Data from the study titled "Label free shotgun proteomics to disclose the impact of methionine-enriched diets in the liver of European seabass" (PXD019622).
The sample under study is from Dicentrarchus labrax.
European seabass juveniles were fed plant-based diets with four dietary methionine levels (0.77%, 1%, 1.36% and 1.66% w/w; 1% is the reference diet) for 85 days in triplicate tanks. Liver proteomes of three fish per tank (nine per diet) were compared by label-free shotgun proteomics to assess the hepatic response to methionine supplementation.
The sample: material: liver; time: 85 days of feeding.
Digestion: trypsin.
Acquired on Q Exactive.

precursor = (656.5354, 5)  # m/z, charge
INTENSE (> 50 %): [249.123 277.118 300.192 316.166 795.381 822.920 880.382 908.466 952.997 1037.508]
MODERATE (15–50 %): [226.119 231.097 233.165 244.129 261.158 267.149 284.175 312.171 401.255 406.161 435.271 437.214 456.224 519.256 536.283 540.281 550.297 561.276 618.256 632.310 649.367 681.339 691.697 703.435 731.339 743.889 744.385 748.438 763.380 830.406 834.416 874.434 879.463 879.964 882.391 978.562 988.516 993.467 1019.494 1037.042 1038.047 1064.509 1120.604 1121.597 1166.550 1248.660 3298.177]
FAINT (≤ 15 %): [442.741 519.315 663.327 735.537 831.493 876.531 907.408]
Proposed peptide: TEDKYGWLAAAPAFISATHQEDKVIVFDR
Reliability: near certain, 99%
PTMs: none
Molecular formula: C150H224N38O45
Precursor mass error: -0.0 ppm
From protein: 1,4-alpha-glucan branching enzyme (gbe1b, A0A8C4IFP1)
Protein positions: 577-605
Taxon: Dicentrarchus labrax
Observed mass: 3277.641 Da
Residues the ladder does not order: T1-E2, D3-W7, S16-A17, T18-H19, E21-D22, F27-R29
Assignments: {"437.214": "y3+", "536.283": "y4+", "649.367": "y5+", "748.438": "y6+", "876.531": "y7+", "1120.604": "y9+", "1248.660": "y10+", "743.889": "y12++", "822.920": "y14++", "879.463": "y15++", "952.997": "y16++", "988.516": "y17++", "1037.042": "y18++", "691.697": "y18+++", "231.097": "b2+", "880.382": "b7+", "993.467": "b8+", "1064.509": "b9+", "519.256": "y4-NH3+", "316.166": "internal-PAF", "744.385": "y12++ iso1", "879.964": "y15++ iso1", "1121.597": "y9+ iso1"}